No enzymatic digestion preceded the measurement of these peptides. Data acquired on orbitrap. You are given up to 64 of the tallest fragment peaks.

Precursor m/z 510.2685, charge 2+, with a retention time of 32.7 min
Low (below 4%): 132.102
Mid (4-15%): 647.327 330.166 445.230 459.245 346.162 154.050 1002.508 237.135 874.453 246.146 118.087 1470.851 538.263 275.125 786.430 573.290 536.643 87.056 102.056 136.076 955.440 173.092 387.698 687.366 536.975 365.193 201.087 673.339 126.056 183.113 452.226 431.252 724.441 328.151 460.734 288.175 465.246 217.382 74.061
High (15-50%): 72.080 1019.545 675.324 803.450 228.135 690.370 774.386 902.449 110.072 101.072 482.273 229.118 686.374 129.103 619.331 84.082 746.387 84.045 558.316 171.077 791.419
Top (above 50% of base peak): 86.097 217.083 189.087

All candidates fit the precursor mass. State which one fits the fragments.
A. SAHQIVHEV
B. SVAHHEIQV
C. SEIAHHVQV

SEIAHHVQV, candidate C. Counting the matched b and y ions gives 2 for A, 5 for B and 13 for C.

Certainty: confident, 99%
Ion assignments: imm(L/I) at 86.097, b2 at 217.083, a2 at 189.087, imm(V) at 72.080, b6 at 675.324, y7 at 803.450, y2-H2O at 228.135, y6 at 690.370, b7 at 774.386, b8 at 902.449, imm(H) at 110.072, imm(Q) at 101.072, y4 at 482.273, y2-NH3 at 229.118, y5 at 619.331, imm(E-H2O) at 84.045, a6 at 647.327, b3 at 330.166, int. AHHV at 445.230, int. IAHH at 459.245, int. AHH at 346.162, int. HV at 237.135, a8 at 874.453, y2 at 246.146, y1 at 118.087, b5 at 538.263, int. HH at 275.125, y7-NH3 at 786.430, imm(E) at 102.056, b7(2+) at 387.698, int. HVQ at 365.193, y6-NH3 at 673.339, y4-NH3 at 465.246